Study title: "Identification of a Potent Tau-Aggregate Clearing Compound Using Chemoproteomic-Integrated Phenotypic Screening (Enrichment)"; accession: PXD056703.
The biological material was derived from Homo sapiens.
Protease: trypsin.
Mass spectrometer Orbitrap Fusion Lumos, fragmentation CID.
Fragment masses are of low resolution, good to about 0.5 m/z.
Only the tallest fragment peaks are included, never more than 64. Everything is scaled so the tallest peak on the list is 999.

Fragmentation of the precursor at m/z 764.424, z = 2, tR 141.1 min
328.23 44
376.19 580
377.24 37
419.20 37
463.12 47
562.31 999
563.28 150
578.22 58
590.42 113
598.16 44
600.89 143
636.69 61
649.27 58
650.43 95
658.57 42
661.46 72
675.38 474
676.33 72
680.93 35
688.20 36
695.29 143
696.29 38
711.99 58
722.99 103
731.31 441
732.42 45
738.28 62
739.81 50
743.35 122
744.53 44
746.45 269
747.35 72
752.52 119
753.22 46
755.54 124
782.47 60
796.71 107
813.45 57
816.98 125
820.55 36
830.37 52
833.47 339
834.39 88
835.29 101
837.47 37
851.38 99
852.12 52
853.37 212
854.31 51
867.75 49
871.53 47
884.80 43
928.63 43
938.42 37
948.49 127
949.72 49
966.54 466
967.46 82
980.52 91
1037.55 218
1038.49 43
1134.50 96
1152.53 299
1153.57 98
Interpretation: IDVYGFSALWK(tmt) (confidence 99%)
Elemental formula: C72[13C]4H111N14[15N]O18
Cleavages seen: 9 of 10
Measured neutral mass: 1526.833 Da
Residues the ladder does not order: I1-D2
Annotated peaks: 328.23 b3 | 376.19 y1 | 377.24 y1 isotope | 463.12 a4 | 562.31 y2 | 563.28 y2 isotope | 600.89 y8²⁺ | 650.43 y9²⁺ | 675.38 y3 | 676.33 y3 isotope | 695.29 b6 | 696.29 b6 isotope | 746.45 y4 | 747.35 y4 isotope | 755.54 prec-H2O²⁺ | 782.47 b7 | 833.47 y5 | 834.39 y5 isotope | 835.29 b8-H2O | 853.37 b8 | 854.31 b8 isotope | 938.42 a9 | 948.49 b9-H2O | 966.54 b9 | 967.46 b9 isotope | 980.52 y6 | 1037.55 y7 | 1038.49 y7 isotope | 1134.50 b10-H2O | 1152.53 b10 | 1153.57 b10 isotope